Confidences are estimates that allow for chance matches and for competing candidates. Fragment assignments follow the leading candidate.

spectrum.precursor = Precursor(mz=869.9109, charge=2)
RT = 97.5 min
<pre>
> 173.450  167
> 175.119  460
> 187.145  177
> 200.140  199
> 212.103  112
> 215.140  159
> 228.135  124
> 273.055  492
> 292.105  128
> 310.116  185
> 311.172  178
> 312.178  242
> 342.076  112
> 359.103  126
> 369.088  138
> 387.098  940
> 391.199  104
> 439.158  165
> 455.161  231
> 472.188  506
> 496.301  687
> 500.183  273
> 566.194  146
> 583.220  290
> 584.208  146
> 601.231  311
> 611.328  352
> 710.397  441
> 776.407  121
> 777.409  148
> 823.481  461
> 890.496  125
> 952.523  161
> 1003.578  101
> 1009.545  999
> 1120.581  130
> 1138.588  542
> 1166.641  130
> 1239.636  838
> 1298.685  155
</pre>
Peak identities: 175.119 is y1; 312.178 is y2; 496.301 is y4; 611.328 is y5; 710.397 is y6; 823.481 is y7; 952.523 is y8; 1009.545 is y9; 1138.588 is y10; 1239.636 is y11; 273.055 is b2; 387.098 is b3; 500.183 is b4; 601.231 is b5; 1120.581 is y10-H2O; 369.088 is b3-H2O; 583.220 is b5-H2O; 584.208 is b5-NH3; 359.103 is a3; 472.188 is a4; 187.145 is int(IT-CO); 200.140 is int(NI-CO); 215.140 is int(IT); 228.135 is int(NI)
Peptide candidates:
* C(pyrocam)ENITEGEIVDAIHR | likely

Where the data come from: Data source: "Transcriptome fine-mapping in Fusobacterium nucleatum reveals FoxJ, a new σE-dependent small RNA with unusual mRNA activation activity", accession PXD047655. This sample is of Fusobacterium nucleatum subsp. nucleatum ATCC 23726 origin. Recorded for this sample: strain: ATCC 23726; material: cells; genome: NZ_CP028109.1. Enzyme used for proteolysis: trypsin. Instrument = Orbitrap Fusion; fragmentation = HCD.